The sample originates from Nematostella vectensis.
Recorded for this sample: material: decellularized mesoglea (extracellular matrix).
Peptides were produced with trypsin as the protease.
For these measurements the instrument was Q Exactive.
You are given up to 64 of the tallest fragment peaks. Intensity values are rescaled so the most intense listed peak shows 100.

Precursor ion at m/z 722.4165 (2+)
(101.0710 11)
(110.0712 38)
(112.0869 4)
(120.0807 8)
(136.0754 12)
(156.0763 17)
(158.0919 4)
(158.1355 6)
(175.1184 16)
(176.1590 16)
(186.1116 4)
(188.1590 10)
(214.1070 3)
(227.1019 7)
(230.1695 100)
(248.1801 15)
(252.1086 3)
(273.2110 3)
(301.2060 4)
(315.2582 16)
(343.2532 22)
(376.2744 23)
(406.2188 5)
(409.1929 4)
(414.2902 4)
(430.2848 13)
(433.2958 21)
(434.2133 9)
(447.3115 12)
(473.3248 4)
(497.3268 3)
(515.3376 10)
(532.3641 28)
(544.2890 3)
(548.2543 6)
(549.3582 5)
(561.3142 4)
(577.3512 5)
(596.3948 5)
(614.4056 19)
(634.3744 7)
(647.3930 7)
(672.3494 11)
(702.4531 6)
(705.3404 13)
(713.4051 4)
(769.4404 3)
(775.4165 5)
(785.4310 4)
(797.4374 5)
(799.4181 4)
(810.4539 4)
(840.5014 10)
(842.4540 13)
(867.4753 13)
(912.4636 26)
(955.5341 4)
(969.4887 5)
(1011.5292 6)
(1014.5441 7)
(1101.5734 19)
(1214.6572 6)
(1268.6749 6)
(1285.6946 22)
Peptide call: [TMT6plex]-LSFGYDVGK[TMT6plex]
Assignment confidence: secure
Mods: a TMT 6/10/11-plex tag on the N-terminus and a TMT 6/10/11-plex tag on K9; Formula: C62[13C]8H108N12[15N]2O18; Mass error: +0.6 ppm; Intensity explained: 51%; Bond coverage: 8 of 8; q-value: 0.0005; Species: Nematostella vectensis; Order not shown by the fragments: none
Annotated peaks:
230.17 tag ion
532.36 y3+
912.46 b6+
376.27 y1+
343.25 b1+
433.30 y2+
1101.57 y8+
315.26 a1+
430.28 b2+
867.48 y6+
136.08 imm(Y)
515.34 y3-NH3+
120.08 imm(F)
634.37 b4+
1014.54 y7+
647.39 y4+
1011.53 b7+
797.44 b5+
577.35 b3+
549.36 a3+
810.45 y5+
713.41 prec-H2O++
769.44 a5+